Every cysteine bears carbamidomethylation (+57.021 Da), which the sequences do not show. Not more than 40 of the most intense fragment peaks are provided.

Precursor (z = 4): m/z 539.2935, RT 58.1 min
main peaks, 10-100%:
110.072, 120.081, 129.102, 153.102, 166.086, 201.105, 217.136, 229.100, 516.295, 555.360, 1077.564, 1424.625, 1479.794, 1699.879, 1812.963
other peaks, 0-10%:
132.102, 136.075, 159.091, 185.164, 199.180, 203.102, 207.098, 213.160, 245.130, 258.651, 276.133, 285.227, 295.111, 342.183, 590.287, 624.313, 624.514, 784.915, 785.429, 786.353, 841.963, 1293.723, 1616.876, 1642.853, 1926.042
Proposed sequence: PMILGYWNVRGLTHPIRM
P(correct): 0.90
Other contenders: none close
Modifications: none | Explained intensity: 63% | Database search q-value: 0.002 | Protein: Glutathione S-transferase Mu 1 (Gstm1, P10649) | Stretches of unproven order: P1-M2, N8-H14, P15-M18
Assigned peaks: 110.072 imm H, 136.075 imm Y, 159.091 imm W, 201.105 a(2), 217.136 internal-MI-CO, 229.100 b(2), 245.130 internal-MI, 258.651 y(4)++, 342.183 b(3), 516.295 y(4), 1293.723 y(11), 1479.794 y(12), 1642.853 y(13), 1699.879 y(14), 1812.963 y(15), 1926.042 y(16)

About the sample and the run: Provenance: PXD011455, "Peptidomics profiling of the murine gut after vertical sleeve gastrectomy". The analysed material came from Mus musculus. The sample: extract: 80% acetonitrile supernatant, HLB solid phase extraction, reduced and alkylated peptides. Data were acquired on peptides that had not been treated with a protease. Acquisition was done on Q Exactive.